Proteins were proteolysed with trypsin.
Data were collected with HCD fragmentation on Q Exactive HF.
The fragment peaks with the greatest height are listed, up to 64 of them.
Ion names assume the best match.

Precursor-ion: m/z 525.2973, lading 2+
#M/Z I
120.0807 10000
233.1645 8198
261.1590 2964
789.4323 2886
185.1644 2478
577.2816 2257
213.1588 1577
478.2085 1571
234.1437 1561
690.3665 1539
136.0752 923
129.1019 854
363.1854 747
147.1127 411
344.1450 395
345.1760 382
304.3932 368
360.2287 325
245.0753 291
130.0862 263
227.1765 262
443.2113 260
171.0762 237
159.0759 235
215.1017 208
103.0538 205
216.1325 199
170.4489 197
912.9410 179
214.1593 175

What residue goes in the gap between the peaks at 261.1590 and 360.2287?
Gap 99.0697: valine (V), residue mass 99.0684.

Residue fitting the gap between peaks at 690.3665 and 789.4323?
The interval measures 99.0658 and matches valine (V), residue mass 99.0684.

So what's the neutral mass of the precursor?
1048.580 Da, calculated as (m/z − 1.00728) × 2.

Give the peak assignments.
y1 at 147.1127, y2 at 234.1437, y3 at 363.1854, y4 at 478.2085, y5 at 577.2816, y6 at 690.3665, y7 at 789.4323, b2 at 261.1590, b3 at 360.2287, y1-H2O at 129.1019, y1-NH3 at 130.0862, y2-H2O at 216.1325, y3-H2O at 345.1760, a2 at 233.1645, int. IV-CO at 185.1644, int. IV at 213.1588, int. VD at 215.1017, int. DE at 245.0753, int. VDE at 344.1450, imm. F at 120.0807

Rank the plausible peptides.
FIVIVDESK (0.99)